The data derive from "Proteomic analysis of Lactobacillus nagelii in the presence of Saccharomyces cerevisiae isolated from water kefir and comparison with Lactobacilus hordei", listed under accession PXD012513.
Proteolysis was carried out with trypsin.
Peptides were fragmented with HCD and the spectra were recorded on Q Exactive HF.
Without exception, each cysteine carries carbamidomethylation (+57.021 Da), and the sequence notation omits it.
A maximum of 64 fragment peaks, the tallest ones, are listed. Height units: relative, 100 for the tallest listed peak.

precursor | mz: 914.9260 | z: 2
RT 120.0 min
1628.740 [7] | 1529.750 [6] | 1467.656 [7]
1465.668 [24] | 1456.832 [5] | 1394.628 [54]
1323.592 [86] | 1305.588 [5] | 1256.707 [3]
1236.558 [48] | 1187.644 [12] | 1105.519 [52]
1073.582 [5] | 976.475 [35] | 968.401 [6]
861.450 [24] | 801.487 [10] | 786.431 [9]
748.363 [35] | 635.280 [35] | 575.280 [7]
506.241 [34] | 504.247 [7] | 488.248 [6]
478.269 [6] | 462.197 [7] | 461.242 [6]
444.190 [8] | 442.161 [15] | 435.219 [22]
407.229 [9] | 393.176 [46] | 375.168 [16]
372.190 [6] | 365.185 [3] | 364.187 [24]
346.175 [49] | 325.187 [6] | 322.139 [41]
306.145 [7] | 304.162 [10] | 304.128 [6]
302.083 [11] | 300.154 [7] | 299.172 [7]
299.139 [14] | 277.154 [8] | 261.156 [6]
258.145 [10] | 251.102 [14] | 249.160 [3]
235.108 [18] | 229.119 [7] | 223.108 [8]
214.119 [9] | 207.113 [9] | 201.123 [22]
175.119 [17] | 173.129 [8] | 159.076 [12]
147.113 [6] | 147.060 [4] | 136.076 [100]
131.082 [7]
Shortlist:
#1 ISYAASMEDIIEAMER, very strong, 99%
Organism: Liquorilactobacillus hordei
What each peak is:
imm(Y)	136.08
a2	173.13
y1	175.12
b2	201.12
internal-YA-CO	207.11
internal-SY-CO	223.11
internal-DI	229.12
internal-YA	235.11
internal-SY	251.10
internal-SYA-H2O	304.13
y2	304.16
internal-YAA	306.15
internal-SYA	322.14
b3-H2O	346.18
b3	364.19
internal-SYAA	393.18
a4	407.23
b4	435.22
b5-H2O	488.25
y4	506.24
b6-H2O	575.28
y5	635.28
y6	748.36
y7	861.45
b9	968.40
y8	976.48
y9	1105.52
y10	1236.56
y13	1465.67
y14	1628.74
Further peaks fit a co-eluting peptide: SAVNPMTAEVAAFTSILQKPLSLDNK (3+), giving y1 147.11, b2 159.08, b3 258.15, y2 261.16, b4 372.19, y7 786.43, y13 1456.83